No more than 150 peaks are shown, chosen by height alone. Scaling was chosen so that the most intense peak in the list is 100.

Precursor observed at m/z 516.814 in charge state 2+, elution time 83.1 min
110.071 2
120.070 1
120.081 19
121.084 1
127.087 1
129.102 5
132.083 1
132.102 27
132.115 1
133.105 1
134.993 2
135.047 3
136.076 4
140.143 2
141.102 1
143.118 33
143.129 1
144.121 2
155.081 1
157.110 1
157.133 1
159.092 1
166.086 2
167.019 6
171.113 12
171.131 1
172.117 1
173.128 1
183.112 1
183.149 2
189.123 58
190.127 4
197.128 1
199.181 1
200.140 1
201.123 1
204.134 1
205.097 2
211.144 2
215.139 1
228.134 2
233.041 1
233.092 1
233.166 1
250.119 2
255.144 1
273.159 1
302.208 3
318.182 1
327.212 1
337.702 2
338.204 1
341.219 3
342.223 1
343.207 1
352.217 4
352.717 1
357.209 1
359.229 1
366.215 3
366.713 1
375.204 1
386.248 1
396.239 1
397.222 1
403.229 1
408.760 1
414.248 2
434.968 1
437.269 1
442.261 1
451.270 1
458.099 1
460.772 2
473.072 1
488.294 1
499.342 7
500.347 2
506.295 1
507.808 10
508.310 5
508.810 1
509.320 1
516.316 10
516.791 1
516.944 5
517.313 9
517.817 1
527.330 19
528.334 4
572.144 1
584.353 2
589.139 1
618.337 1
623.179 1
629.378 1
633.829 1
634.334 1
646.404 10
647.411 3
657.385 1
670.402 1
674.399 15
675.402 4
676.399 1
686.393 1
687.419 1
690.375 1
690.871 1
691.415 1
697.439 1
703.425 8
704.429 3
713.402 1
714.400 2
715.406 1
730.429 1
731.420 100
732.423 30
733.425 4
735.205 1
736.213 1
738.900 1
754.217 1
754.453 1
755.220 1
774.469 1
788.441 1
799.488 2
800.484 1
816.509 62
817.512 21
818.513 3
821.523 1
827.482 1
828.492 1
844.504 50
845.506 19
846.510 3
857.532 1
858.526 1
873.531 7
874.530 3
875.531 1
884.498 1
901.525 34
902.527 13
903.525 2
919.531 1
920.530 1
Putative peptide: RLGSIFGLGL (confidence 0.99)
PTMs: none
Theoretical neutral mass: 1031.6128 Da
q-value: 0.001
Source protein: 26S proteasome non-ATPase regulatory subunit 2 (PSMD2, Q13200)
Position in protein: 478-487
Order not shown by the fragments: R1-G3
Peak annotations: 120.081 = immonium F, 121.084 = immonium F iso1, 132.102 = y1, 133.105 = y1 iso1, 171.113 = y2-H2O, 172.117 = y2-H2O iso1, 173.128 = internal-SI-CO, 183.112 = internal-SI-H2O, 189.123 = y2, 190.127 = y2 iso1, 201.123 = internal-SI, 205.097 = internal-FG, 228.134 = internal-GLG, 302.208 = y3, 318.182 = internal-IFG, 327.212 = b3, 337.702 = b6²⁺, 338.204 = b6²⁺ iso1, 341.219 = y4-H2O, 342.223 = y4-H2O iso1, 357.209 = b7-H2O²⁺, 359.229 = y4, 366.215 = b7²⁺, 366.713 = b7²⁺ iso1, 375.204 = internal-FGLG, 396.239 = b4-H2O, 397.222 = b4-NH3, 414.248 = b4, 442.261 = b9-H2O²⁺, 451.270 = b9²⁺, 506.295 = y5, 507.808 = precursor-H2O²⁺, 508.310 = precursor-H2O²⁺ iso1, 508.810 = precursor-H2O²⁺ iso2, 509.320 = b5-H2O, 527.330 = b5, 528.334 = b5 iso1, 646.404 = a6, 647.411 = a6 iso1, 674.399 = b6, 675.402 = b6 iso1, 703.425 = a7, 704.429 = a7 iso1, 713.402 = b7-H2O, 714.400 = b7-NH3, 715.406 = b7-NH3 iso1, 731.420 = b7, 732.423 = b7 iso1, 733.425 = b7 iso2, 816.509 = a8, 817.512 = a8 iso1, 818.513 = a8 iso2, 827.482 = b8-NH3, 828.492 = b8-NH3 iso1, 844.504 = b8, 845.506 = b8 iso1, 846.510 = b8 iso2, 873.531 = a9, 874.530 = a9 iso1, 875.531 = a9 iso2, 884.498 = b9-NH3, 901.525 = b9, 902.527 = b9 iso1, 903.525 = b9 iso2

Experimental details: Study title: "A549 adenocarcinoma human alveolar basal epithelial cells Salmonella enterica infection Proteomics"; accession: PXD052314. Organisms in this study: Escherichia coli and Homo sapiens. Undigested sample; no protease applied. Recorded with HCD fragmentation (instrument: Orbitrap Exploris 480).